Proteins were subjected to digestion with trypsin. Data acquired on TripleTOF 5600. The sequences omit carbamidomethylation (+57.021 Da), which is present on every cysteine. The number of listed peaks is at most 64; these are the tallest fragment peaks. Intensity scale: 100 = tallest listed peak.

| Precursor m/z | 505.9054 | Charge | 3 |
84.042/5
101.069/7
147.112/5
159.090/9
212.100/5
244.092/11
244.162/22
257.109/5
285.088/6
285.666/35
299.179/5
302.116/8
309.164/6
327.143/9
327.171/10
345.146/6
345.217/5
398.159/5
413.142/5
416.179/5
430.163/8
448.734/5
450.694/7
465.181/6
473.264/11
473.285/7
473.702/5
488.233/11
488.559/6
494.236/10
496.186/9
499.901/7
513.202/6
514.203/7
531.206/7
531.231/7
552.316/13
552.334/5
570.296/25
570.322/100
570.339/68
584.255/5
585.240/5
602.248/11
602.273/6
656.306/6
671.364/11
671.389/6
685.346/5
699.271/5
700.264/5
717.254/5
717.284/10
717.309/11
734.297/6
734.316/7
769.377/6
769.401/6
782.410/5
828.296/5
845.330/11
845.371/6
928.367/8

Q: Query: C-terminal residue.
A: Residue: lysine (K).

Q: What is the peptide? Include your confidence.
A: WDQTADQTPGATPK
Chance of being right: 0.99

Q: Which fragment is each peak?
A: imm Q at 101.069, y1 at 147.112, imm W at 159.090, DQ internal at 244.092, y2 at 244.162, y6^2 at 285.666, b2 at 302.116, y3 at 345.217, b3-NH3 at 413.142, b3 at 430.163, y9-H2O^2 at 448.734, y5 at 473.264, p-H2O^3 at 499.901, b4-H2O at 513.202, b4-NH3 at 514.203, b4 at 531.206, y6-H2O at 552.316, y6 at 570.322, b5-H2O at 584.255, b5-NH3 at 585.240, b5 at 602.248, y13-H2O^2 at 656.306, y7 at 671.364, b6-H2O at 699.271, b6-NH3 at 700.264, b6 at 717.284, y8-NH3 at 782.410, b7-NH3 at 828.296, b7 at 845.330, b8-H2O at 928.367

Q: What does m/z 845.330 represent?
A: You are looking at b7 at m/z 845.330, which corresponds to the first 7 residues (WDQTADQ), charge 1+.

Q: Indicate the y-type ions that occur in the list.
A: y1, y2, y3, y5, y6 and y7.

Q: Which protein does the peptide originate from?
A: Splicing factor 3B subunit 1 (SF3B1, O75533), residues 200 to 213.

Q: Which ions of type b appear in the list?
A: b2, b3, b4, b5, b6 and b7.